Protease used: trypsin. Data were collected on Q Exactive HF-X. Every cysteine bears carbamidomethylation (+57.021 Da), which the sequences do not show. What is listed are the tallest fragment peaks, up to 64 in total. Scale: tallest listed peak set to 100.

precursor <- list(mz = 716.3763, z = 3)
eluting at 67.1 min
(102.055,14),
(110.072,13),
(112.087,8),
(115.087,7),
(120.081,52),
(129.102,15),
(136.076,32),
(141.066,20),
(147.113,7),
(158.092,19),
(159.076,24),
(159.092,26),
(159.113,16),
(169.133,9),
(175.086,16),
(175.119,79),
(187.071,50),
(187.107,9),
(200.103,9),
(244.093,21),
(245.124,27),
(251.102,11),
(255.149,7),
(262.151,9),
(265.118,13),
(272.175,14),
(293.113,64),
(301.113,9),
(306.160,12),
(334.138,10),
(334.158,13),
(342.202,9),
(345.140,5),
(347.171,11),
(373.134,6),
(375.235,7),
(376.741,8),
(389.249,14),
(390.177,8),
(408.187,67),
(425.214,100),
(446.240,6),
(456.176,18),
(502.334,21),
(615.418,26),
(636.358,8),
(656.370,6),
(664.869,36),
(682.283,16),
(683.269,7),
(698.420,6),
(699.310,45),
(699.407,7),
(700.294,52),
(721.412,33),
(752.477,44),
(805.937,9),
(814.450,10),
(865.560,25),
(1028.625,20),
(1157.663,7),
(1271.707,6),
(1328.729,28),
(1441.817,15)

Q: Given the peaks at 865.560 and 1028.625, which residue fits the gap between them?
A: Observed difference: 163.065. Matching residue: tyrosine (Y). Residue mass: 163.063.

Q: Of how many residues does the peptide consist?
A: It has 18 residues.

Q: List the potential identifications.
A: GEGEFWLGNEYLHLLTLR (confidence 90%)

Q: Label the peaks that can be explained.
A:
102.055 Imm-E
110.072 Imm-H
112.087 Imm-R-NH3
120.081 Imm-F
136.076 Imm-Y
158.092 y1-NH3
159.076 a2
159.092 Imm-W
175.119 y1
187.071 b2
244.093 b3
265.118 internal EY-CO
293.113 internal EY
301.113 internal GNE
334.138 internal GEF
345.140 a4
373.134 b4
376.741 y6++
389.249 y3
502.334 y4
615.418 y5
636.358 y10++
664.869 y11++
721.412 y12++
752.477 y6
805.937 y13-NH3++
814.450 y13++
865.560 y7
1028.625 y8
1157.663 y9
1271.707 y10
1328.729 y11
1441.817 y12

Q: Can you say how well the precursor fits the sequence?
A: A theoretical m/z of 716.3689 puts the error at +10.4 ppm.

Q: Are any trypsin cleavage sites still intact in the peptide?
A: Missed cleavages: none.

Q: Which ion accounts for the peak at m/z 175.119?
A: What appears at m/z 175.119 is y1, namely the last residue (R), charge 1+.

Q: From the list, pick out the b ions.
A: b2, b3 and b4.